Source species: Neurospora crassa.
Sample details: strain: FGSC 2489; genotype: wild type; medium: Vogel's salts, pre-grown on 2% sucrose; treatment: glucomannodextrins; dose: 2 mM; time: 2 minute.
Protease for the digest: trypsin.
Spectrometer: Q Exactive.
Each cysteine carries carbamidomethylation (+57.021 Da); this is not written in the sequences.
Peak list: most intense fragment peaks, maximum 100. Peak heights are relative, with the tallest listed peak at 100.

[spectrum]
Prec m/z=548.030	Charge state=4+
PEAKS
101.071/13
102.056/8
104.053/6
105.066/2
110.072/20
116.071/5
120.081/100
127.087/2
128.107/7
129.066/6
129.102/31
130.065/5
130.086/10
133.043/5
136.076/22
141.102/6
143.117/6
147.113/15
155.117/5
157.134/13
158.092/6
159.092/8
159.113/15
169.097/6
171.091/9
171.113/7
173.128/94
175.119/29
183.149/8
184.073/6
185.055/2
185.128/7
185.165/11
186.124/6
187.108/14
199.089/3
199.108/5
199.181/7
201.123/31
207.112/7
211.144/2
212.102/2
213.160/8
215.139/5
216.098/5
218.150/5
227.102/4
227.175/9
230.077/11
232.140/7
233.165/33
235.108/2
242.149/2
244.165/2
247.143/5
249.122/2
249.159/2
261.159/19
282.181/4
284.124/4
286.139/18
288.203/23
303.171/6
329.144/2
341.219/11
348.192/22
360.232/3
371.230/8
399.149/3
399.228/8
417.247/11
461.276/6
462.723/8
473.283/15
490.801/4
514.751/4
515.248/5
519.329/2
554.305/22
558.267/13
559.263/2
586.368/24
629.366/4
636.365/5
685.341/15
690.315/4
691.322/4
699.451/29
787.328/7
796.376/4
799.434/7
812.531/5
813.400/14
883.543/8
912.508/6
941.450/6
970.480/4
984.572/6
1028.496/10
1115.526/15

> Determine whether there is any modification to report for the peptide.
No, nothing to report.

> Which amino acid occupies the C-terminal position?
R, that is, arginine.

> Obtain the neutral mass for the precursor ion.
Subtract 1.00728 from the m/z and multiply the result by 4: 2188.091 Da.

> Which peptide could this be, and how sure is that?
- SIFIVSVDNVSSQQMHEIR	confident, 99%

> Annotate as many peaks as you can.
m/z 101.071: imm. Q
m/z 102.056: imm. E
m/z 104.053: imm. M
m/z 110.072: imm. H
m/z 120.081: imm. F
m/z 158.092: y1-NH3
m/z 159.113: int. VS-CO
m/z 169.097: int. VS-H2O
m/z 173.128: a2
m/z 175.119: y1
m/z 185.165: int. IV-CO
m/z 187.108: int. VS
m/z 201.123: b2
m/z 213.160: int. IV
m/z 216.098: int. SQ
m/z 230.077: int. DN
m/z 233.165: int. IF-CO
m/z 261.159: int. IF
m/z 288.203: y2
m/z 329.144: int. VDN
m/z 348.192: b3
m/z 417.247: y3
m/z 461.276: b4
m/z 462.723: y7-NH3(2+)
m/z 514.751: y8(2+)
m/z 515.248: y8(2+)+i
m/z 554.305: y4
m/z 558.267: y9(2+)
m/z 629.366: b6-H2O
m/z 685.341: y5
m/z 796.376: y6-NH3
m/z 813.400: y6
m/z 1028.496: y8
m/z 1115.526: y9

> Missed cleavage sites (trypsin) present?
No missed cleavages.